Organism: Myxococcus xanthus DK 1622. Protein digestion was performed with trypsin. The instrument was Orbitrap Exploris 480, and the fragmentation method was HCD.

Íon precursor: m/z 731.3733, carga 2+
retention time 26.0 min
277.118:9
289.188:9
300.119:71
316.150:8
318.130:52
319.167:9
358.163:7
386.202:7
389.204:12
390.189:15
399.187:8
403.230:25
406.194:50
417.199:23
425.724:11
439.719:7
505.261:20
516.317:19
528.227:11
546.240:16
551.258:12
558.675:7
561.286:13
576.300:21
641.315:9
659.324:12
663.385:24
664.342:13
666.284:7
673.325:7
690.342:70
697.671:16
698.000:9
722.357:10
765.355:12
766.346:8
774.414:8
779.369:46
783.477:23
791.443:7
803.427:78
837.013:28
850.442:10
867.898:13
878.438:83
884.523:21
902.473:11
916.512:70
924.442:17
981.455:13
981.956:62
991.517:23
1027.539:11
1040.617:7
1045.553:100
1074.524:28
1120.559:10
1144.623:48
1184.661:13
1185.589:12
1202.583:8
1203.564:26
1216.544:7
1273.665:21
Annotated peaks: {"406.19": "y4", "505.26": "y5 +V", "576.30": "y6 +A", "690.34": "y7 +N", "803.43": "y8 +L", "916.51": "y9 +L", "1045.55": "y10 +E", "1144.62": "y11 +V", "1273.67": "y12 +E", "318.13": "b3 +TSE", "417.20": "b4 +V", "546.24": "b5 +E", "659.32": "b6 +L", "1027.54": "y10-H2O", "300.12": "b3-H2O", "399.19": "b4-H2O", "528.23": "b5-H2O", "641.32": "b6-H2O", "389.20": "a4", "316.15": "int. SEV", "358.16": "int. EVE"}
Hits:
- TSEVELLNAVSDGK	confident
Mods: none
Theoretical neutral mass: 1460.7359 Da
Mass error: -2.6 ppm
Backbone bonds with an ion: 9 of 13
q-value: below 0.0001
Protein: Pseudouridine synthase (rluB, Q1D5Q2)
Taxon: Myxococcus xanthus
Observed mass: 1460.732 Da
Stretches of unproven order: T1-S2, S11-K14